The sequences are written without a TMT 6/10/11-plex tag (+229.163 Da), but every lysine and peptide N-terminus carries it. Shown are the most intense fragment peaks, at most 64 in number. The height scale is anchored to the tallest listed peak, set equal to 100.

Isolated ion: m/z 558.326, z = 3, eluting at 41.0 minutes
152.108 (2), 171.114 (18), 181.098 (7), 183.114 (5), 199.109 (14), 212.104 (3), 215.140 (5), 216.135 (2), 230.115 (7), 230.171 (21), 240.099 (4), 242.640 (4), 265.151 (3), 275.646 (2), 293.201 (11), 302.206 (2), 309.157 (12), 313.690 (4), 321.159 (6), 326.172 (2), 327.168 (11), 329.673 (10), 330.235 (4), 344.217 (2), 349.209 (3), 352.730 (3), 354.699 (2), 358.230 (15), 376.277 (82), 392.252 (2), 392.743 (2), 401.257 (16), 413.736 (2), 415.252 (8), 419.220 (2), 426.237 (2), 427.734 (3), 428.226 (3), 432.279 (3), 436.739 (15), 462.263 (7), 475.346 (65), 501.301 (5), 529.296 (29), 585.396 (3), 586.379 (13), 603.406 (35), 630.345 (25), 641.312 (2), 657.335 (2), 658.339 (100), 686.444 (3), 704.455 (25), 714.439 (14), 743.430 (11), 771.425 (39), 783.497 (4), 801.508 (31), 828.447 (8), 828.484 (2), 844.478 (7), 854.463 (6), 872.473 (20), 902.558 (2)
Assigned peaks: {"int(TP-CO)": 171.114, "int(TP-H2O)": 181.098, "int(TP)": 199.109, "int(TQ-H2O)": 212.104, "int(LT)": 215.140, "int(TQ)": 230.115, "cleaved tag": 230.171, "y3 2+": 302.206, "int(PTQ-H2O)": 309.157, "int(PTQ)": 327.168, "a1": 330.235, "y4-NH3 2+": 344.217, "y4 2+": 352.730, "b1": 358.230, "y1": 376.277, "y5-H2O 2+": 392.252, "y5-NH3 2+": 392.743, "y5 2+": 401.257, "b2": 415.252, "int(PTQV)": 426.237, "y2": 475.346, "a3": 501.301, "b3": 529.296, "y3-H2O": 585.396, "y3-NH3": 586.379, "y3": 603.406, "a4": 630.345, "b4-NH3": 641.312, "b4": 658.339, "y4-H2O": 686.444, "y4": 704.455, "a5": 743.430, "b5": 771.425, "y5-H2O": 783.497, "y5": 801.508, "a6": 844.478, "b6-H2O": 854.463, "b6": 872.473, "y6": 902.558}
Call: QGNELTPTQVK, 99%
Molecular formula: C67[13C]8H127N17[15N]2O23; Intensity explained: 84%; Bonds covered: 10 of 10; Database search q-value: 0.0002; Organism: Drosophila melanogaster; Observed mass: 1671.956 Da; Residues the ladder does not order: none

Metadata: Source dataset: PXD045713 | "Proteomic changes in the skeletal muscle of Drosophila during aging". The sample was prepared from Drosophila melanogaster. Conditions of this sample: run type: fraction series; strain: w1118; material: thorax (skeletal muscle), male; mixed conditions: age 1 week and 8 weeks; fraction: 13. The proteins were cleaved with trypsin. Tandem mass spectra were obtained on Orbitrap Fusion by means of HCD fragmentation.